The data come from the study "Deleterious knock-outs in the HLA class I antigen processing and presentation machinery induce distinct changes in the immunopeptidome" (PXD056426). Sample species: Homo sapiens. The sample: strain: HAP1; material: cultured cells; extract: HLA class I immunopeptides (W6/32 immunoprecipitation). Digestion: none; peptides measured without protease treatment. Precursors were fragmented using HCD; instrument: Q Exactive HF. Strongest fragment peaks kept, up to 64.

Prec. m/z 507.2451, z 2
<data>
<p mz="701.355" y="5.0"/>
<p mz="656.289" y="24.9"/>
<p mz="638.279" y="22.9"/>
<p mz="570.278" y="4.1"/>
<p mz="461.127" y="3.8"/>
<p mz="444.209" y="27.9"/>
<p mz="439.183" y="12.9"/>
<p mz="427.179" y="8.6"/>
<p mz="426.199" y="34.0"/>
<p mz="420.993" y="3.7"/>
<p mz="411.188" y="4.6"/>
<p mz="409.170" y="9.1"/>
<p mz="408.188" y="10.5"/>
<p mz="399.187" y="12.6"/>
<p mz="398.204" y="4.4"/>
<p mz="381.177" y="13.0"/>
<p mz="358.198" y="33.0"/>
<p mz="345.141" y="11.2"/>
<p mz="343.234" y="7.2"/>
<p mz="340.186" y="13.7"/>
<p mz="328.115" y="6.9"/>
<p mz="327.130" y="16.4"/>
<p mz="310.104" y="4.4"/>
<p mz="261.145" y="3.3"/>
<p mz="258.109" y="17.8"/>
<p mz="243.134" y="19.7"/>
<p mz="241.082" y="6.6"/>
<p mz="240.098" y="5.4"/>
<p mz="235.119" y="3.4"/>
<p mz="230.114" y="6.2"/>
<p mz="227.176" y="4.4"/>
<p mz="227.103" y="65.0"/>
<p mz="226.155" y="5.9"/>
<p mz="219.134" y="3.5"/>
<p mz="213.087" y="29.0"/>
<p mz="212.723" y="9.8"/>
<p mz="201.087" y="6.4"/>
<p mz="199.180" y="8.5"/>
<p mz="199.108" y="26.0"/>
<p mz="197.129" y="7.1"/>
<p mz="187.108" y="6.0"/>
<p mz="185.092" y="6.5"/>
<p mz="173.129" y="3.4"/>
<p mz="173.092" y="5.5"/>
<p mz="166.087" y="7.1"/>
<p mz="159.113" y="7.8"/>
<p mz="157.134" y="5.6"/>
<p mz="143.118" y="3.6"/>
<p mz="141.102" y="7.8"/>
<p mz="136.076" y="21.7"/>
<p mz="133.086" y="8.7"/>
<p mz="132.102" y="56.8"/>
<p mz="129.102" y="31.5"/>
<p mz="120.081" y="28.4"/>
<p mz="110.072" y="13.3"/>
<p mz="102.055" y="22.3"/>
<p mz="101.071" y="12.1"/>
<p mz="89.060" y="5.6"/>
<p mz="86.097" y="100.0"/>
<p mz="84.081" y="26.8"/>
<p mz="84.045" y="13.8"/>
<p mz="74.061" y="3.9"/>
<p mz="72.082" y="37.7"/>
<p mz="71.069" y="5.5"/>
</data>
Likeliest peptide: QESVPDPEL
Reliability: 99%
Modifications: none
Formula: C43H68N10O18
Calculated mass: 1012.4713 Da
Precursor error: +4.3 ppm
Matched intensity: 70%
Bonds covered: 6 of 8
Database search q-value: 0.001
Protein: Ubiquitin-like protein 7 (UBL7, Q96S82)
Order not fixed by the main ion series: Q1-E2, P5-D6
Annotated peaks: [(72.082, "imm(V)"), (84.045, "imm(E-H2O)"), (86.097, "imm(L/I)"), (101.071, "a1"), (102.055, "imm(E)"), (132.102, "y1"), (159.113, "internal-SV-CO"), (185.092, "internal-PD-CO"), (187.108, "internal-SV"), (197.129, "internal-VP"), (199.108, "internal-PE-CO"), (213.087, "internal-PD"), (227.103, "internal-PE"), (230.114, "a2"), (240.098, "b2-H2O"), (241.082, "b2-NH3"), (243.134, "y2-H2O"), (258.109, "b2"), (261.145, "y2"), (327.130, "b3-H2O"), (328.115, "b3-NH3"), (340.186, "y3-H2O"), (345.141, "b3"), (358.198, "y3"), (399.187, "internal-SVPD"), (426.199, "b4-H2O"), (427.179, "b4-NH3"), (439.183, "internal-PDPE"), (444.209, "b4"), (570.278, "y5"), (638.279, "b6-H2O"), (656.289, "b6")]